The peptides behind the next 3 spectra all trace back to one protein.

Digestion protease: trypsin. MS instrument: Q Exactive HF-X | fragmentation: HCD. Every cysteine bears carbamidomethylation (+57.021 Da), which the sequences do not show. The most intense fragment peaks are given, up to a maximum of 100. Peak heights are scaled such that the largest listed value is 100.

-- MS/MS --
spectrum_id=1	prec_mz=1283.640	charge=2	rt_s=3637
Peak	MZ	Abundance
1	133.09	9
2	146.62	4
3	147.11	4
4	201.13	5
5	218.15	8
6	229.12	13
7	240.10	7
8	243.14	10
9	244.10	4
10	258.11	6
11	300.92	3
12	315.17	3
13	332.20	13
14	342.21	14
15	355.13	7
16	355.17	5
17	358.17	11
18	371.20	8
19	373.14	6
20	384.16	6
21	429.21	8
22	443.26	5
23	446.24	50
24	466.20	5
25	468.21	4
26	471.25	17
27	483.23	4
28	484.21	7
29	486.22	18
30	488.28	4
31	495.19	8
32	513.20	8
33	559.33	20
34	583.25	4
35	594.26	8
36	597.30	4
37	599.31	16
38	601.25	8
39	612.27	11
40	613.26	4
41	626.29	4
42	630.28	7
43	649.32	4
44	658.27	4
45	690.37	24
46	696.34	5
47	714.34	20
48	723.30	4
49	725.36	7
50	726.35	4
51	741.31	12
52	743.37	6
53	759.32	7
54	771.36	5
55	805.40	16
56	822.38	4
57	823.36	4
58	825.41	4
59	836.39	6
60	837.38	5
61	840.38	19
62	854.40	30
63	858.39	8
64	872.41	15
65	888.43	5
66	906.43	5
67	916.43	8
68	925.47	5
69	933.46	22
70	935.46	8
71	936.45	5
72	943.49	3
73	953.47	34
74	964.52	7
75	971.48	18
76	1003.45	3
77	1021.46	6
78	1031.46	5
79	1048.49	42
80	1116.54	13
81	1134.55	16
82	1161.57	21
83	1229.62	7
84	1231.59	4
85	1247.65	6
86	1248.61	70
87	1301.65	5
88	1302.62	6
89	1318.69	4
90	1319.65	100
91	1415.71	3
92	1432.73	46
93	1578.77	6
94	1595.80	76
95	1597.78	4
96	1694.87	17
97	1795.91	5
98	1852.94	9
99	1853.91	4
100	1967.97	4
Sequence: IDIEQDGTVYIASLDQDMINNAK
Probability: 99%
Peaks accounted for: y12 (1319.65), y14 (1595.80), y11 (1248.61), y4 (446.24), y13 (1432.73), y9 (1048.49), b9-H2O (953.47), b8-H2O (854.40), y6 (690.37), y8 (933.46), y10 (1161.57), y5 (559.33), b6 (714.34), internal-DIEQ (486.22), b9 (971.48), b4 (471.25), y15 (1694.87), b5 (599.31), y7 (805.40), b10 (1134.55), b8 (872.41), b3 (342.21), b2 (229.12), b10-H2O (1116.54), y3 (332.20), internal-DIE (358.17), internal-IE (243.14), y17 (1852.94), y8-NH3 (916.43), internal-IEQ (371.20), y4-NH3 (429.21), y2 (218.15), internal-EQ-H2O (240.10), b11-H2O (1229.62), y12-NH3 (1302.62), y14-NH3 (1578.77), internal-EQ (258.11), a2 (201.13), b12-NH3 (1301.65), b7 (771.36), a4 (443.26), y9-NH3 (1031.46), y16 (1795.91), internal-QD (244.10), y18 (1967.97), y1 (147.11), y3-NH3 (315.17), y13-NH3 (1415.71), a9 (943.49)

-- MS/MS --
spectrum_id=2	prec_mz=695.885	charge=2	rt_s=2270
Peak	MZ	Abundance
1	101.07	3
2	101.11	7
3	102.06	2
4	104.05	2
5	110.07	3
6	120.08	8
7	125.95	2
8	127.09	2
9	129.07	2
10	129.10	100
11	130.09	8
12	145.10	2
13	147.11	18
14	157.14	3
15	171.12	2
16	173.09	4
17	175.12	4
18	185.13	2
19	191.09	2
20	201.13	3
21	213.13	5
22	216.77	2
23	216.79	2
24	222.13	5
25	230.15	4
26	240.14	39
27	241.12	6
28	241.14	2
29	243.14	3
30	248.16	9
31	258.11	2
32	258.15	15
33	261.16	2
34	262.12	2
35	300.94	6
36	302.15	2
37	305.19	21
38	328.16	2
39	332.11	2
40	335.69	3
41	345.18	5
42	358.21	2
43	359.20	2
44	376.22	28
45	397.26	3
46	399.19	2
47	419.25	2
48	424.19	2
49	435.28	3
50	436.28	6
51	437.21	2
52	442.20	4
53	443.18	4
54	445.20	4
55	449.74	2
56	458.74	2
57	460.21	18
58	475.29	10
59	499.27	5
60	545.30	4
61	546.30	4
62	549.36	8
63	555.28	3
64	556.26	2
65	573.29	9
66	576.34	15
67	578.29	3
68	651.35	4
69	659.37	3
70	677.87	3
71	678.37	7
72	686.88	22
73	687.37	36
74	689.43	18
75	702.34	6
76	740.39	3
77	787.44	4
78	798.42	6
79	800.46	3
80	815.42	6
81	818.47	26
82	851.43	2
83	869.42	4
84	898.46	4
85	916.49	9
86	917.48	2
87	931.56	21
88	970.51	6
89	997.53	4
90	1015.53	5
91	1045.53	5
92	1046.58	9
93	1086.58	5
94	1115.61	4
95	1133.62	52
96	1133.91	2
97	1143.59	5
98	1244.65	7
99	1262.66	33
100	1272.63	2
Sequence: KESDIELTVAGTK
Probability: 99%
Peaks accounted for: y1-H2O (129.10), y11 (1133.62), b2-H2O (240.14), precursor-NH3++ (687.37), y12 (1262.66), y4 (376.22), y8 (818.47), precursor-H2O++ (686.88), y3 (305.19), y9 (931.56), b4 (460.21), y1 (147.11), y7 (689.43), b2 (258.15), y6 (576.34), y5 (475.29), y2 (248.16), y10 (1046.58), b5 (573.29), y1-NH3 (130.09), a1 (101.11), b12 (1244.65), b2-NH3 (241.12), b6 (702.34), b7 (815.42), b9 (1015.53), b10 (1086.58), b3 (345.18), b9-H2O++ (499.27), b11 (1143.59), y11-H2O (1115.61), a5 (545.30), b4-H2O (442.20), b4-NH3 (443.18), internal-ESDI (445.20), b8-H2O (898.46), a2 (230.15), b9-H2O (997.53), y8-H2O (800.46), internal-AG-CO (101.07), b5-H2O (555.28), internal-TV (201.13), internal-IE (243.14), b8-H2O++ (449.74), Imm-E (102.06), y4-H2O (358.21), internal-AG (129.07), b5-NH3 (556.26), b3-NH3 (328.16), y4-NH3 (359.20), internal-VA (171.12), internal-ESD (332.11), b8++ (458.74)
Another precursor seems to contribute: MSQEEQIEIER, charge 2, m/z 696.34; its peaks: y1 (175.12), y4 (546.30), y6 (787.44), y7 (916.49), y8 (1045.53)

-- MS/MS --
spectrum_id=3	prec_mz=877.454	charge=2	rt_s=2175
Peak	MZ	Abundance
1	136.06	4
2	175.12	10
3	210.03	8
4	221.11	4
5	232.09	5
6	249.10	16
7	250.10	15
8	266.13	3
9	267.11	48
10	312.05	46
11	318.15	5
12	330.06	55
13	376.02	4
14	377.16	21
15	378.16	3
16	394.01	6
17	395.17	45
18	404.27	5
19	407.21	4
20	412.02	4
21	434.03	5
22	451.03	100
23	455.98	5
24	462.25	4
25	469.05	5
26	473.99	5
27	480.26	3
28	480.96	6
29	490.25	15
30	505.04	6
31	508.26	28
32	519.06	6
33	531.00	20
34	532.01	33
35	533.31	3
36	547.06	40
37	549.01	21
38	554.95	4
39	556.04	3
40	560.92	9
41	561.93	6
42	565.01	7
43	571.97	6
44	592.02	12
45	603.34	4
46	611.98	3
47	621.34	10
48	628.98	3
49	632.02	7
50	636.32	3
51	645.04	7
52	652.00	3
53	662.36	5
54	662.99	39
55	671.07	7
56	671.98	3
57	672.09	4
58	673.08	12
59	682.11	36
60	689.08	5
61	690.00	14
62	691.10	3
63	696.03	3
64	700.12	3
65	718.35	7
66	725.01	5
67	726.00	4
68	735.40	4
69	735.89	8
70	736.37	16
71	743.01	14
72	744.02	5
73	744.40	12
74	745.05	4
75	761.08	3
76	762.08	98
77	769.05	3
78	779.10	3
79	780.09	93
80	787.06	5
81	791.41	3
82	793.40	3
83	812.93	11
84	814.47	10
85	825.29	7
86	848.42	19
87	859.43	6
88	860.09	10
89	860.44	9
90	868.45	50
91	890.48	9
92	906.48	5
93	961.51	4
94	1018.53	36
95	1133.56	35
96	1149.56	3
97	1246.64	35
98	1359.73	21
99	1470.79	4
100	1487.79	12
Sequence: EHQIIDGLGEEETKR
Probability: 99%
Peaks accounted for: precursor-H2O++ (868.45), b2 (267.11), b3 (395.17), y9 (1018.53), y10 (1133.56), y11 (1246.64), b4 (508.26), y12 (1359.73), b3-H2O (377.16), y7 (848.42), b2-H2O (249.10), b6 (736.37), b4-H2O (490.25), y13 (1487.79), y13++ (744.40), y14++ (812.93), b5 (621.34), y1 (175.12), y13-NH3++ (735.89), b8 (906.48), y3 (404.27), y13-H2O++ (735.40), y8 (961.51), b5-H2O (603.34), y4 (533.31), a4 (480.26), b7 (793.40)

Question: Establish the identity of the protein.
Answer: Polyribonucleotide nucleotidyltransferase (pnp, A0A1D2KHP7, Brochothrix thermosphacta).

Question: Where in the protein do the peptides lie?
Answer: KESDIELTVAGTK (170-182), EHQIIDGLGEEETKR (365-379), IDIEQDGTVYIASLDQDMINNAK (591-613).

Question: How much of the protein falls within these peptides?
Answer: A total of 51 of 703 residues (7%).